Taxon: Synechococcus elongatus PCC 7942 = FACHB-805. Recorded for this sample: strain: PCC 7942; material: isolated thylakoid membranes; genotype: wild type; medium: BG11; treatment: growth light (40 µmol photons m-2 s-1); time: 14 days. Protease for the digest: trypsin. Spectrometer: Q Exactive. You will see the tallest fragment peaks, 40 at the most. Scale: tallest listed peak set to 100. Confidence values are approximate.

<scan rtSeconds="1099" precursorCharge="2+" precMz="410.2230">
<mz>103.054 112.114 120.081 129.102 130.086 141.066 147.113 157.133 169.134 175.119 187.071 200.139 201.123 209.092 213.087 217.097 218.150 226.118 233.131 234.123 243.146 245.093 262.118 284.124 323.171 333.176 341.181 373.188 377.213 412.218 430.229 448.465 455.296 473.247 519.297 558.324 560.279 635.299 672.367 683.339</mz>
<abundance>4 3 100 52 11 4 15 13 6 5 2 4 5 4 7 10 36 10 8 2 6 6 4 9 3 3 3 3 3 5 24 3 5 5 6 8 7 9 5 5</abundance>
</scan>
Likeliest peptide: FNKPDAK
Conf.: confident, 99%
PTMs: none
Formula: C37H58N10O11
Theoretical neutral mass: 818.4287 Da
Explained intensity: 74%
Bonds covered: 6 of 6
Precursor neutral mass: 818.431 Da
Residues whose order the peaks leave open: none
Ion assignments: y1 = 147.113, y2 = 218.150, y3 = 333.176, y4 = 430.229, y5 = 558.324, y6 = 672.367, b2 = 262.118, y1-H2O = 129.102, y1-NH3 = 130.086, y2-H2O = 200.139, y2-NH3 = 201.123, y4-H2O = 412.218, b2-NH3 = 245.093, b3-NH3 = 373.188, a2 = 234.123, internal DA = 187.071, internal PD = 213.087, internal NK = 243.146, internal PDA = 284.124, internal KPD = 341.181, immonium F = 120.081